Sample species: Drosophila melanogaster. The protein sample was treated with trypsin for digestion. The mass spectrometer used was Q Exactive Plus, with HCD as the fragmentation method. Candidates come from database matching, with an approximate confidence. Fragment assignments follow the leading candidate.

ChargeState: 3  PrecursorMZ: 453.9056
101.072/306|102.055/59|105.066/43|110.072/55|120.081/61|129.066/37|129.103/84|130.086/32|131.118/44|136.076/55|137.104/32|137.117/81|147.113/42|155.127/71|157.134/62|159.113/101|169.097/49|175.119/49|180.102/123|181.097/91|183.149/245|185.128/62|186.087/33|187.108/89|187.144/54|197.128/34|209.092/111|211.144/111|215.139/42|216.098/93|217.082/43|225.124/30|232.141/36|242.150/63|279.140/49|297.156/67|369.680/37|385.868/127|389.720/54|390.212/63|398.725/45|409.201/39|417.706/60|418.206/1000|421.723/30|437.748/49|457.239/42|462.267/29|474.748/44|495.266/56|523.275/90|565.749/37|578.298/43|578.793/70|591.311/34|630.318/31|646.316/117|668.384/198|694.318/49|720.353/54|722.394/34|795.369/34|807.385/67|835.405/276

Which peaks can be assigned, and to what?
ion	m/z
y1 +R[Label:13C(6)15N(4)]	185.128
y2 +G	242.150
y5 +AGS	457.239
y8^2 +GSH	369.680
y9 +P	835.405
y9^2	418.206
y10^2 +I	474.748
y11^2 +P	523.275
b2 +VS	187.108
y2-NH3	225.124
y9-H2O^2	409.201
y12-H2O^2	578.298
y12-NH3^2	578.793
b2-H2O	169.097
b3-H2O	297.156
a2	159.113
int(AG)	129.066
int(PI-CO)	183.149
int(PI)	211.144
int(SQ)	216.098
imm Q	101.072
imm H	110.072

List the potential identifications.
{"VSQPIPGSHAGSGR[Label:13C(6)15N(4)]": "99%"}

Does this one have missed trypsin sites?
Missed sites: 0.

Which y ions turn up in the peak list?
y1, y2, y5, y8, y9, y10 and y11.